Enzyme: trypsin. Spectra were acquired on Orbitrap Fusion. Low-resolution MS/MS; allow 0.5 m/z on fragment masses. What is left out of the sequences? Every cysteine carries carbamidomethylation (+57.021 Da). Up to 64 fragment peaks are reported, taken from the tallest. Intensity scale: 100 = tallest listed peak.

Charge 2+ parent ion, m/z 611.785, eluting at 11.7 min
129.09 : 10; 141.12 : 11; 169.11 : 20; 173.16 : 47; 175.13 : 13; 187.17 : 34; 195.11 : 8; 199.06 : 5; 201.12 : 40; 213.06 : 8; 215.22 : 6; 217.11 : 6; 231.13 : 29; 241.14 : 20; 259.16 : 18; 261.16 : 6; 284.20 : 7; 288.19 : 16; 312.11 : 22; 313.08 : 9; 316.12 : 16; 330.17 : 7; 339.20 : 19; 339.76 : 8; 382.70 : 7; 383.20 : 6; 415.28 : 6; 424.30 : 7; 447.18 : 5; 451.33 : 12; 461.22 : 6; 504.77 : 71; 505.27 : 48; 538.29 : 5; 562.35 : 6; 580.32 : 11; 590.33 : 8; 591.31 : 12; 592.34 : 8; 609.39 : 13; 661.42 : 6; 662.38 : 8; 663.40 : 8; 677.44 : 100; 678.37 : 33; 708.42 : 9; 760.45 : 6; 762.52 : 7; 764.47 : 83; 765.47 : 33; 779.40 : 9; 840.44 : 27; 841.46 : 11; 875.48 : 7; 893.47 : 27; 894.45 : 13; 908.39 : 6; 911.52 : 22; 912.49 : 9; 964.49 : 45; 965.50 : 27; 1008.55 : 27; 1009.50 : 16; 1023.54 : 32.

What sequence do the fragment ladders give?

The precursor m/z of 611.785 at charge 2+ translates to a neutral mass of 1221.555 Da.

y series, read from the C-terminus, starting from water plus a proton (19.018):
y1 175.13: +156.11 = R
y2 288.19: +113.06 = L/I
y3 451.33: +163.14 = Y
y4 580.32: +128.99 = E
y5 677.44: +97.12 = P
y6 764.47: +87.03 = S
y7 893.47: +129.00 = E
y8 964.49: +71.02 = A
Gap from the last y ion to MH+: 258.07 = a gap consistent with E + E

b ladder as read from the N-terminus, with a proton (1.007) as the base:
b2 259.16: +258.15 = a gap consistent with E + E
b3 330.17: +71.01 = A

Sequence with mass gaps: <gap 258.15>AESPEYLR. Read L as L or I.

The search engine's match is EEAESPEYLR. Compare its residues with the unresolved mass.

- EE: calculated 258.085, observed 258.15
Its calculated mass is 1221.551 Da, and the precursor gives 1221.555.

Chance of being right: 99%
Explained peaks: 677.44 -> y5, 764.47 -> y6, 964.49 -> y8, 765.47 -> y6 isotope, 678.37 -> y5 isotope, 231.13 -> a2, 965.50 -> y8 isotope, 893.47 -> y7, 312.11 -> b3-H2O, 241.14 -> b2-H2O, 339.20 -> y5²⁺, 259.16 -> b2, 288.19 -> y2, 894.45 -> y7 isotope, 175.13 -> y1, 451.33 -> y3, 580.32 -> y4, 875.48 -> y7-H2O, 382.70 -> y6²⁺, 330.17 -> b3, 562.35 -> y4-H2O, 447.18 -> y7²⁺, 538.29 -> y9-H2O²⁺